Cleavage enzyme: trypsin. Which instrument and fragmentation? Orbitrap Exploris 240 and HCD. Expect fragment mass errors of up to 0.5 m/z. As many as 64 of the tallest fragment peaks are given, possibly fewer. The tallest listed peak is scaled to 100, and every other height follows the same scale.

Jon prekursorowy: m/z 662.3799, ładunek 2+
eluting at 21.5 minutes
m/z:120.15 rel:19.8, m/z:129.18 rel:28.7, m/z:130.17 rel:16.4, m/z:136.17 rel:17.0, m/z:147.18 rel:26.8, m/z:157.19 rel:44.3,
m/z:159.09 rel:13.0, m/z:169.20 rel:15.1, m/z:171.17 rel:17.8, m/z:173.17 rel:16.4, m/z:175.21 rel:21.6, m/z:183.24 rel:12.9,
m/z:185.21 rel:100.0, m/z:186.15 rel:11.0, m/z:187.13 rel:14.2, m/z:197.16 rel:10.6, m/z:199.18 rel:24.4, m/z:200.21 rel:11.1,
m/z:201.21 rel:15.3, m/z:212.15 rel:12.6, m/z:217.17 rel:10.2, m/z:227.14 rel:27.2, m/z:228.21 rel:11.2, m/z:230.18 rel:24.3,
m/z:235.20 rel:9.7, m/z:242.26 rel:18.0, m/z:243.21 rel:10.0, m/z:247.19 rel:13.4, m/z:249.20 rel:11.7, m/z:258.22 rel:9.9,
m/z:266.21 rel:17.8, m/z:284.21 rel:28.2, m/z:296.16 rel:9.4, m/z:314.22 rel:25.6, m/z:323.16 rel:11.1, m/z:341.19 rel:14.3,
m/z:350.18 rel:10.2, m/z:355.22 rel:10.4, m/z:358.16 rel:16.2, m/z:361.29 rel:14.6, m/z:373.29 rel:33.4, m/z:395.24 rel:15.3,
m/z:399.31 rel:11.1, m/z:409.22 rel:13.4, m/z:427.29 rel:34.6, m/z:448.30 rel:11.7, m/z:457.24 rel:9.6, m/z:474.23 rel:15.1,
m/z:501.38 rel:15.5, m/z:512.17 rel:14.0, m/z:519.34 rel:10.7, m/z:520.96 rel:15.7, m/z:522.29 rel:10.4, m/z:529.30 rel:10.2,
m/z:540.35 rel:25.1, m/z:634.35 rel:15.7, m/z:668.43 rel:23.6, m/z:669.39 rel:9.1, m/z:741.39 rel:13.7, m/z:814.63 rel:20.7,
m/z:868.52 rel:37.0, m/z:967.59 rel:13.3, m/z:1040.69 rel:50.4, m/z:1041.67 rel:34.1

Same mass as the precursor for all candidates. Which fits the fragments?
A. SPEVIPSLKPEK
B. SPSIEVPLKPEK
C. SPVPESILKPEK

Best fit: C
The matched b and y ions number 6 for A, 4 for B and 8 for C.

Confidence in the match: near certain, 99%
Peak annotations: [(185.21, "b2"), (1040.69, "y9"), (157.19, "a2"), (1041.67, "y9 iso1"), (373.29, "y3"), (129.18, "y1-H2O"), (284.21, "b3"), (147.18, "y1"), (814.63, "y7"), (266.21, "b3-H2O"), (520.96, "y9^2+"), (501.38, "y4"), (258.22, "y2-H2O")]